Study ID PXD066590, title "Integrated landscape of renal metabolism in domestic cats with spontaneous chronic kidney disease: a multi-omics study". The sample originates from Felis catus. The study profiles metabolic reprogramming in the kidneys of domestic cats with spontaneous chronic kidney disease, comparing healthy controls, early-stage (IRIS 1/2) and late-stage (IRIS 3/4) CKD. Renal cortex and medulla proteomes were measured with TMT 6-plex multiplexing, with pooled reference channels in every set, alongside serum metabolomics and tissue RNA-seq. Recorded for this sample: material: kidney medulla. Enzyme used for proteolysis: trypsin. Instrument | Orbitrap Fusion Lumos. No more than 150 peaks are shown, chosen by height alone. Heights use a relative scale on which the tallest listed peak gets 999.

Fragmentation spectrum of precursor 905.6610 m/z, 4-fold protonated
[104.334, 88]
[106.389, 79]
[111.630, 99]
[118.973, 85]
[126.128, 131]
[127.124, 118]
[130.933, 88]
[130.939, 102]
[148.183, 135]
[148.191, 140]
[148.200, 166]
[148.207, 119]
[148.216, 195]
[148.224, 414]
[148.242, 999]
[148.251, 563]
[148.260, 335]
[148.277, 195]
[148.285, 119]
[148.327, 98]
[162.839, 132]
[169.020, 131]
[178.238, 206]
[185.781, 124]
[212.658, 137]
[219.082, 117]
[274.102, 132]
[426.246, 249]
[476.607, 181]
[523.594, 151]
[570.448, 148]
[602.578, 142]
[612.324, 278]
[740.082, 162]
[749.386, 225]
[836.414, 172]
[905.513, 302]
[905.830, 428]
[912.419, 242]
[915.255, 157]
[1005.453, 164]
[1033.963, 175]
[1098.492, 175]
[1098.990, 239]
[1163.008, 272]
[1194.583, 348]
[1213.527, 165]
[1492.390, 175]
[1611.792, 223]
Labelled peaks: 426.25: y4, 612.32: y5, 749.39: y6, 836.41: y7, 1194.58: y10, 912.42: b13^2, 1005.45: b15^2, 1033.96: b16^2, 1098.49: b17^2, 1163.01: b18^2, 1213.53: b19^2, 126.13: tag reporter, 127.12: tag reporter, 1098.99: b17^2 iso1
Suggested sequence: (+229.16)-YTTDAC(+57.02)ELPEREEGEGEETPNFSHWGPPR
Estimated confidence: 90%
Also possible: none found
Modifications: a TMT 6/10/11-plex tag on the N-terminus and carbamidomethylation on C6 | Elemental formula: C153[13C]4H228N41[15N]O55S | Error: -0.3 ppm | Intensity explained: 29% | Bonds covered: 10 of 28 | Protein's organism: Felis catus | Precursor neutral mass: 3618.615 Da | Residues the ladder does not order: Y1-E13, G14-E15, P20-F22, G26-R29